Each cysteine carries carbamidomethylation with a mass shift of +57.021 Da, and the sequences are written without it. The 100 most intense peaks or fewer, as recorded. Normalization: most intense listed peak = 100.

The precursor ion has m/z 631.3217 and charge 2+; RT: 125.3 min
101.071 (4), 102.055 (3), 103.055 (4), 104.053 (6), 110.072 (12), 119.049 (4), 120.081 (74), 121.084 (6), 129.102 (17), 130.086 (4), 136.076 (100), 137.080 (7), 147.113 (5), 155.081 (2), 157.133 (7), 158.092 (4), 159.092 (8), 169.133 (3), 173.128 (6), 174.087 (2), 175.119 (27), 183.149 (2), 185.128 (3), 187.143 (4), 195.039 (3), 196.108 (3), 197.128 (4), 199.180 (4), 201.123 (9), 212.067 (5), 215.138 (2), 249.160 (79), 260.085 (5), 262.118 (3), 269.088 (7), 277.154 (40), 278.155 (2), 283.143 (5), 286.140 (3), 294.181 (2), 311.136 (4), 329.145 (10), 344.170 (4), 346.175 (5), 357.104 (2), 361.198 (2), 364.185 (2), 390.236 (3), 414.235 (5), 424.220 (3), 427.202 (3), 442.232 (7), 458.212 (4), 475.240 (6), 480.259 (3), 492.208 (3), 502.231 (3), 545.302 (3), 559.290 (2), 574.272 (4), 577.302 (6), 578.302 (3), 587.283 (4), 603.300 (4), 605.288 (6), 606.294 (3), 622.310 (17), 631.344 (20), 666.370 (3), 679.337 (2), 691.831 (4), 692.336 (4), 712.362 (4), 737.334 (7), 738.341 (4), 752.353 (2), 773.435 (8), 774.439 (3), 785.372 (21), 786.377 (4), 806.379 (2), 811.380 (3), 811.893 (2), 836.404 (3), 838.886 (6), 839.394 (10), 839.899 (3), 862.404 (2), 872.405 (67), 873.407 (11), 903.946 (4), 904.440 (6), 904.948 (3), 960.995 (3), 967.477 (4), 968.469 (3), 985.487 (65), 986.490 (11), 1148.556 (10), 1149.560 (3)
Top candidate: LYLSYFNWR, 0.99
PTMs: none
Molecular formula: C63H84N14O14
Calculated mass: 1260.6291 Da
Backbone bonds with an ion: 8 of 8
Taxon: Mus musculus
Neutral mass: 1260.629 Da
Assigned peaks:
* 120.081 = immonium F
* 121.084 = immonium F 13C
* 136.076 = immonium Y
* 137.080 = immonium Y 13C
* 158.092 = y1-NH3
* 159.092 = immonium W
* 173.128 = internal-LS-CO
* 175.119 = y1
* 201.123 = internal-LS
* 249.160 = a2
* 262.118 = internal-FN
* 277.154 = b2
* 278.155 = b2 13C
* 283.143 = internal-YF-CO
* 311.136 = internal-YF
* 344.170 = y2-NH3
* 346.175 = internal-YLS-H2O
* 361.198 = y2
* 364.185 = internal-YLS
* 390.236 = b3
* 458.212 = y3-NH3
* 475.240 = y3
* 605.288 = y4-NH3
* 606.294 = y4-NH3 13C
* 622.310 = y4
* 785.372 = y5
* 786.377 = y5 13C
* 872.405 = y6
* 873.407 = y6 13C
* 967.477 = y7-H2O
* 985.487 = y7
* 986.490 = y7 13C
* 1148.556 = y8
* 1149.560 = y8 13C

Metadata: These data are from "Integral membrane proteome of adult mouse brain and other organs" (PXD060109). Organism(s): Mus musculus. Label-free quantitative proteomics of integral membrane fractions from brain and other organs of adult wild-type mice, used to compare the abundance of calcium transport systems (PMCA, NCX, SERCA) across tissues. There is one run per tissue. The sample: genotype: wild type; material: kidney; extract: integral membrane fraction (carbonate-extracted); time: adult. The digest was prepared with trypsin.